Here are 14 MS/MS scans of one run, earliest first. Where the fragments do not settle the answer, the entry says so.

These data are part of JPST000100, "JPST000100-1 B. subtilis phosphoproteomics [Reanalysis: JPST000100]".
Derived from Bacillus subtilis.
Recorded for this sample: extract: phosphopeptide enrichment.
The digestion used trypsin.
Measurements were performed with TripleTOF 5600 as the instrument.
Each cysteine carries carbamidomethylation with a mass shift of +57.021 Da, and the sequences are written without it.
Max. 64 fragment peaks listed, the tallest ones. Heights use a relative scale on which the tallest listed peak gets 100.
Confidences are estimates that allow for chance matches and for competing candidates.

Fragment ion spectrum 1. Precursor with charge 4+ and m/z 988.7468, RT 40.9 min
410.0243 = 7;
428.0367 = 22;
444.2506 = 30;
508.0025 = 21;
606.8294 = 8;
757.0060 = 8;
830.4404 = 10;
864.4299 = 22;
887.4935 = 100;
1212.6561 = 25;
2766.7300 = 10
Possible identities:
* HSKPTQANPQGGISNQEAPIHVSN(+0.98)VM(+15.99)PLDPKTGEVTR | 20%
* HSKPTQANPQGGISN(+0.98)QEAPIHVSNVM(+15.99)PLDPKTGEVTR | 20%
* HSKPTQANPQGGISNQEAPIHVSNVM(+15.99)PLDPKTGEVTR via the M+1 peak | 10%
* none of these | 50%
Deamidation and a 13C precursor both add about 1 Da.
Peak identities, taking the likeliest candidate: 444.2506: y8++ | 606.8294: y11++ | 864.4299: b8 | 887.4935: y8 | 1212.6561: y11

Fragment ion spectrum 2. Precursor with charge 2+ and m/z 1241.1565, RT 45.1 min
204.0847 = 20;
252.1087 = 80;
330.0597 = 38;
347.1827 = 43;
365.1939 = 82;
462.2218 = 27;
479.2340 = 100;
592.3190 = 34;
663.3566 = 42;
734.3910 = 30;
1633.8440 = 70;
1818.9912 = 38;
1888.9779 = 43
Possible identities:
* INHNIAALNTLNRLSSNNSASQK via the M+1 peak | 90%
Peak identities: 252.1087: NH internal | 347.1827: b3-H2O | 365.1939: b3 | 479.2340: b4 | 592.3190: b5 | 663.3566: b6 | 734.3910: b7 | 1633.8440: y15 | 1888.9779: y18

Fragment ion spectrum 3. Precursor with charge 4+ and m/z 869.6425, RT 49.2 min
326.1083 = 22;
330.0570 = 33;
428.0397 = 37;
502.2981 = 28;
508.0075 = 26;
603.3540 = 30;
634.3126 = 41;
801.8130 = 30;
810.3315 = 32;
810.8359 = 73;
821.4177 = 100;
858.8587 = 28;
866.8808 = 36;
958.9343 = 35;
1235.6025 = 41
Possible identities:
* NNNAMDDQGHGTHVAGIIAAQSDN(+0.98)GYSMTGLNAK via the M+2 peak | 55%
* none of these | 45%
Peak identities: 326.1083: b3-NH3 | 502.2981: y5 | 603.3540: y6 | 801.8130: b16-NH3++ | 810.3315: b16++ | 810.8359: b16++ iso1 | 821.4177: y8 | 866.8808: b17++ | 958.9343: b19++

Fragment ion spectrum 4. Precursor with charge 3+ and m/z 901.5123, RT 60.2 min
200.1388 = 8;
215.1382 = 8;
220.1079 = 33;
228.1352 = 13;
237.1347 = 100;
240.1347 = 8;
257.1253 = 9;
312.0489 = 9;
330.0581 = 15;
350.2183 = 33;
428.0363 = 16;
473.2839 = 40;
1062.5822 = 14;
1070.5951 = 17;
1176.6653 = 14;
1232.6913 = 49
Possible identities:
* VHINILEIKRADLDAQLVADNIAR via the M+2 peak | 60%
* none of these | 40%
Peak identities: 200.1388: IN-CO internal | 228.1352: IN internal | 237.1347: b2 | 350.2183: b3 | 473.2839: y4 | 1062.5822: y19++ | 1070.5951: y10 | 1232.6913: y22++

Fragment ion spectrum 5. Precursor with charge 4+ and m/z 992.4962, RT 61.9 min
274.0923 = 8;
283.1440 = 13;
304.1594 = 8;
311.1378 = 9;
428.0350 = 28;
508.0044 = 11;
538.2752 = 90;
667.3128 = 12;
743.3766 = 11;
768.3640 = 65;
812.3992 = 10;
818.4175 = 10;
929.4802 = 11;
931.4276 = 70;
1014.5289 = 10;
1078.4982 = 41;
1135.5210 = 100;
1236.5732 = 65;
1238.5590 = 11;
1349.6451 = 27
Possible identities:
* VSSWLKEAGHTAAFIHTKENVFYLTGFYTEPHER via the M+1 peak | 80%
* VSSWLKEAGHTAAFIHTKEN(+0.98)VFYLTGFYTEPHER | 10%
Deamidation and a 13C precursor both add about 1 Da.
Peak identities, taking the likeliest candidate: 283.1440: FY-CO internal | 304.1594: y2 | 311.1378: FY internal | 538.2752: y4 | 667.3128: y5 | 743.3766: b14++ | 768.3640: y6 | 931.4276: y7 | 1078.4982: y8 | 1135.5210: y9 | 1236.5732: y10 | 1349.6451: y11

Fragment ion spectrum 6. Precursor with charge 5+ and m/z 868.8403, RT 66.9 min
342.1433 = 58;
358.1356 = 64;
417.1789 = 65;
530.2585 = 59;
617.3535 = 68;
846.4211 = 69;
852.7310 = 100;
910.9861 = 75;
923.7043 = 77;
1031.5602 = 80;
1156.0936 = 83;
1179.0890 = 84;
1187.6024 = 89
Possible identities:
* DPFGIKPLYYTTINDQVYFASERKSLM(+15.99)VAQNDIEIDK via the M+2 peak | 45%
* DPFGIKPLYYTTINDQVYFASERKSLM(+15.99)VAQ(+0.98)NDIEIDK via the M+1 peak | 5%
* none of these | 50%
Deamidation and a 13C precursor both add about 1 Da.
Peak identities, taking the likeliest candidate: 342.1433: b3-H2O | 358.1356: NDQ internal | 417.1789: b4 | 530.2585: b5 | 617.3535: y5 | 846.4211: y7 | 1031.5602: b9

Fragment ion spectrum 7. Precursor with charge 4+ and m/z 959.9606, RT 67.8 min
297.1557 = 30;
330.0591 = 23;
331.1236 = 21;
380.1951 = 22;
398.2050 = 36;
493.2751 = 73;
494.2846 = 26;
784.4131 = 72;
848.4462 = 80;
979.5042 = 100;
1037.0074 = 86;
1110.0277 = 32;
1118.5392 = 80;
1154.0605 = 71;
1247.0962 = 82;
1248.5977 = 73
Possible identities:
* AGPATICISQDVEGEAYDFDESFFVKRVHYIDR via the M+2 peak | 90%
Peak identities: 297.1557: b4 | 331.1236: SQD internal | 380.1951: b5-H2O | 398.2050: b5 | 493.2751: b6-H2O | 784.4131: b8 | 848.4462: y13++ | 979.5042: y15++ | 1037.0074: y16++ | 1110.0277: y17-NH3++ | 1118.5392: y17++ | 1154.0605: y18++ | 1247.0962: y20++

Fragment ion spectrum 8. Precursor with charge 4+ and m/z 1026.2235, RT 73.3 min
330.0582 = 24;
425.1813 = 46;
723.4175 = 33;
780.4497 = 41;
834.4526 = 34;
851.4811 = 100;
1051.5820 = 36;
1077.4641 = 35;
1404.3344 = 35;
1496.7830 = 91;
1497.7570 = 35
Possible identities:
* DSFNVVDHYTYSICGDGDLM(+15.99)EGISSEAASLAGHLQLGR via the M+1 peak | 60%
* none of these | 40%
Peak identities: 723.4175: y6 | 780.4497: y7 | 834.4526: y8-NH3 | 851.4811: y8 | 1051.5820: y10 | 1077.4641: b9 | 1496.7830: y15

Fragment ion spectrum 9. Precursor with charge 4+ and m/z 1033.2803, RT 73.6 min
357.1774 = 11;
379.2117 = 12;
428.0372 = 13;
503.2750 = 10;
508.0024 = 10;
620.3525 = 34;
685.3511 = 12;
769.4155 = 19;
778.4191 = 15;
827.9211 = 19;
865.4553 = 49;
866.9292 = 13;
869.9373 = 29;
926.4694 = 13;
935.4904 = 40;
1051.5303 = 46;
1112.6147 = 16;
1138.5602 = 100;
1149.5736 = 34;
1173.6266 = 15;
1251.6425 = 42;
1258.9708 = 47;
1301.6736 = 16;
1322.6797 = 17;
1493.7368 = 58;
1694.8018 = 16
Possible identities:
* NIESGIAHIRSTFNNTIVTITDTHGNAISWSSAGALGFR via the M+1 peak | 85%
* none of these | 15%
Peak identities: 357.1774: b3 | 379.2117: y3 | 620.3525: y6 | 685.3511: b7 | 778.4191: y8 | 827.9211: b15++ | 865.4553: y9 | 869.9373: b16-NH3++ | 926.4694: b17-NH3++ | 935.4904: b9 | 1051.5303: y10 | 1138.5602: y11 | 1251.6425: y12 | 1322.6797: y13 | 1493.7368: y15

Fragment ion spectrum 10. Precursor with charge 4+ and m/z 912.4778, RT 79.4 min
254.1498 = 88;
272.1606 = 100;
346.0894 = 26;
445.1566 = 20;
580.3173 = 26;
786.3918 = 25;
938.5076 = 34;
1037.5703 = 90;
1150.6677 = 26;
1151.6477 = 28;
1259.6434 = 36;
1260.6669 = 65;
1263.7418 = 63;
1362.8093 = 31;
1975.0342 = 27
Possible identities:
* GITLTDDDVVVGMEILEEESHVLIVTEKGYGKR via the M+2 peak | 60%
* none of these | 40%
Peak identities: 254.1498: b3-H2O | 272.1606: b3 | 346.0894: DDD internal | 445.1566: DDDV internal | 580.3173: y5 | 938.5076: y8 | 1037.5703: y9 | 1150.6677: y10 | 1263.7418: y11 | 1362.8093: y12

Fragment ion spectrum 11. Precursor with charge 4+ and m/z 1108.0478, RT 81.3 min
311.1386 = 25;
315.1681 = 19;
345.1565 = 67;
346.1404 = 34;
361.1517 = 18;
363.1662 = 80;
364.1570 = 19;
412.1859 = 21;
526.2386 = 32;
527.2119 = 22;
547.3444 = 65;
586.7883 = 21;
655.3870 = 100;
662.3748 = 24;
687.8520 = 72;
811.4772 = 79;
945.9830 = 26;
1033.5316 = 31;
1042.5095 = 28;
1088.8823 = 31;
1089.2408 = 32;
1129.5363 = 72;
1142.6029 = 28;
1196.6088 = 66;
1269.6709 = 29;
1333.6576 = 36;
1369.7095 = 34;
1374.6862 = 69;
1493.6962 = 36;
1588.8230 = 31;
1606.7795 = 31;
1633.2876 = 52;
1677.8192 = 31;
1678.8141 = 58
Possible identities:
* NTFYDTFYIPAYGHHNVLNSLAVIALCHYEEIDSSIIK via the M+1 peak | 80%
* NTFYDTFYIPAYGHHN(+0.98)VLNSLAVIALCHYEEIDSSIIK | 5%
* none of these | 15%
Deamidation and a 13C precursor both add about 1 Da.
Peak identities, taking the likeliest candidate: 311.1386: FY internal | 315.1681: LNS internal | 345.1565: b3-H2O | 346.1404: b3-NH3 | 363.1662: b3 | 412.1859: TFY internal | 526.2386: b4 | 527.2119: TFYD internal | 547.3444: y5 | 662.3748: y6 | 1033.5316: y9 | 1196.6088: y10 | 1333.6576: y11 | 1369.7095: y24++ | 1493.6962: y12 | 1606.7795: y13 | 1677.8192: y14 | 1678.8141: y14 iso1

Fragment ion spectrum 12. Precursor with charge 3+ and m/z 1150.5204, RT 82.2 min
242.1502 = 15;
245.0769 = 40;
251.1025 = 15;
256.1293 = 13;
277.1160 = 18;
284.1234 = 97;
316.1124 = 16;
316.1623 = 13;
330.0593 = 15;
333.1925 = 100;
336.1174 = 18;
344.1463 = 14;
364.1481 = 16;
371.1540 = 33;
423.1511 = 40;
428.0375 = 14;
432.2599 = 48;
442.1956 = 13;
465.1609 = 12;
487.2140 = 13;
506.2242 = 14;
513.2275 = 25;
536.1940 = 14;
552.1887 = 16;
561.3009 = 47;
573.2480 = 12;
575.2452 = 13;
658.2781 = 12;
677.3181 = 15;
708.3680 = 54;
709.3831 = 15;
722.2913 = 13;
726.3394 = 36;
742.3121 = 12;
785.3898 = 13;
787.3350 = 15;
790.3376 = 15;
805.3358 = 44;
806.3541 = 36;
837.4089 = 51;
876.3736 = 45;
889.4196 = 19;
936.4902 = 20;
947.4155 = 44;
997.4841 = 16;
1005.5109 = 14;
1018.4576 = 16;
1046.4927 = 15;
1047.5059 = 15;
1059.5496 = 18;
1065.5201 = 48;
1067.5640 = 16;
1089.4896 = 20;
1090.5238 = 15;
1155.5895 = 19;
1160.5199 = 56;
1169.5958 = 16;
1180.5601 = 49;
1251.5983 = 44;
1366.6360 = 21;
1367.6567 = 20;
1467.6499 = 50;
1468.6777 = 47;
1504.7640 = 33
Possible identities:
* VNPGESAAYEAAVSYGDEAVTDADEVEFEVWK via the M+2 peak | 99%
Peak identities: 242.1502: AAV internal | 245.0769: DE internal | 251.1025: SY internal | 277.1160: EF internal | 284.1234: PGE internal | 316.1124: DEA internal | 316.1623: y2-NH3 | 333.1925: y2 | 336.1174: YGD internal | 344.1463: DEV internal | 364.1481: AYE internal | 371.1540: PGES internal | 423.1511: SYGD internal | 432.2599: y3 | 442.1956: PGESA internal | 465.1609: YGDE internal | 513.2275: PGESAA internal | 561.3009: y4 | 708.3680: y5 | 726.3394: b8 | 837.4089: y6 | 889.4196: b9 | 936.4902: y7 | 1018.4576: b10 | 1047.5059: y8-H2O | 1065.5201: y8 | 1089.4896: b11 | 1160.5199: b12 | 1180.5601: y9 | 1251.5983: y10 | 1366.6360: y11 | 1467.6499: y12

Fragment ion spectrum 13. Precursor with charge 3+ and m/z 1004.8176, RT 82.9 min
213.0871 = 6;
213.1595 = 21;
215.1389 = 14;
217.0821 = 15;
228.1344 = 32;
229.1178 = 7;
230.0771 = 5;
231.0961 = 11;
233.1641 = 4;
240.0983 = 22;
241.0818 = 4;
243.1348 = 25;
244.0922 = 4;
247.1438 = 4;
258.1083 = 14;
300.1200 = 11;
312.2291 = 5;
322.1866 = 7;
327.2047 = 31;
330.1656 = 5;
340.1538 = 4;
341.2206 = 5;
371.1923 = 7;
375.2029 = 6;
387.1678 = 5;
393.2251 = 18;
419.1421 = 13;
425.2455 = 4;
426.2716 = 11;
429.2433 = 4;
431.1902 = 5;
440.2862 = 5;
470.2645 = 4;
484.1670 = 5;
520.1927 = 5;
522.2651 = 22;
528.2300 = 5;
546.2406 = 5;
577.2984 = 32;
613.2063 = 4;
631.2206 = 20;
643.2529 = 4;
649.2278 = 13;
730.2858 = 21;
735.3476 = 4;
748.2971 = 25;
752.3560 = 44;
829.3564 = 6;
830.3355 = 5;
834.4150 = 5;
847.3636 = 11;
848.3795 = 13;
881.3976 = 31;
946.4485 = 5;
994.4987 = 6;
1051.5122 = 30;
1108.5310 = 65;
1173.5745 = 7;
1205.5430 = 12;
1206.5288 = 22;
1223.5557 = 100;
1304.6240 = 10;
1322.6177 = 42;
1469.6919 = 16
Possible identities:
* SDTDTEVVVQVIEQFVN(+0.98)GGLETEEAFR | 99%
Peak identities: 213.0871: TE-H2O internal | 213.1595: VI internal | 215.1389: IE-CO internal | 217.0821: DT internal | 228.1344: VQ internal | 229.1178: EV internal | 230.0771: N(+0.98)GG internal | 231.0961: TE internal | 240.0983: EQ-H2O internal | 243.1348: IE internal | 247.1438: FV internal | 258.1083: EQ internal | 322.1866: y2 | 327.2047: VVQ internal | 330.1656: TEV internal | 341.2206: QVI internal | 371.1923: IEQ internal | 375.2029: QFV internal | 393.2251: y3 | 419.1421: b4 | 426.2716: VVVQ internal | 440.2862: VQVI internal | 470.2645: QVIE internal | 520.1927: b5 | 522.2651: y4 | 631.2206: b6-H2O | 649.2278: b6 | 730.2858: b7-H2O | 735.3476: y13++ | 748.2971: b7 | 752.3560: y6 | 829.3564: b8-H2O | 847.3636: b8 | 881.3976: y7 | 946.4485: b9 | 994.4987: y8 | 1051.5122: y9 | 1108.5310: y10 | 1173.5745: b11 | 1205.5430: y11-H2O | 1206.5288: y11-NH3 | 1223.5557: y11 | 1304.6240: y12-H2O | 1322.6177: y12 | 1469.6919: y13

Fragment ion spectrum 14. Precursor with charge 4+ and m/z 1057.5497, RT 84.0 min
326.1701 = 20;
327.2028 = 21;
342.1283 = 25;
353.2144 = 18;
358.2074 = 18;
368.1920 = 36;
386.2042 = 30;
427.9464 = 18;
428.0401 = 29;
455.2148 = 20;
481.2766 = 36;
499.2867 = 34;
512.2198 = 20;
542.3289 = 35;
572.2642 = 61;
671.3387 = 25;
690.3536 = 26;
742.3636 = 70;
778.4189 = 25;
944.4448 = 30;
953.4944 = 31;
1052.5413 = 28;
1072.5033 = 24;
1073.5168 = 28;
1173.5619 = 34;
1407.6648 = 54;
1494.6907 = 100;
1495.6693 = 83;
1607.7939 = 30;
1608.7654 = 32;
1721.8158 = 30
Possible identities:
* TAGGVLPDELFEVNLVMIMTFLLLISSFTCGIAVHEMR via the M+3 peak | 85%
* none of these | 15%
Peak identities: 326.1701: LPD internal | 327.2028: VNL internal | 358.2074: a5 | 368.1920: b5-H2O | 386.2042: b5 | 455.2148: LPDE internal | 481.2766: b6-H2O | 499.2867: b6 | 572.2642: y4 | 671.3387: y5 | 742.3636: y6 | 953.4944: b10 | 1052.5413: p-NH3++++ | 1072.5033: y9 | 1173.5619: y10 | 1407.6648: y12 | 1494.6907: y13 | 1607.7939: y14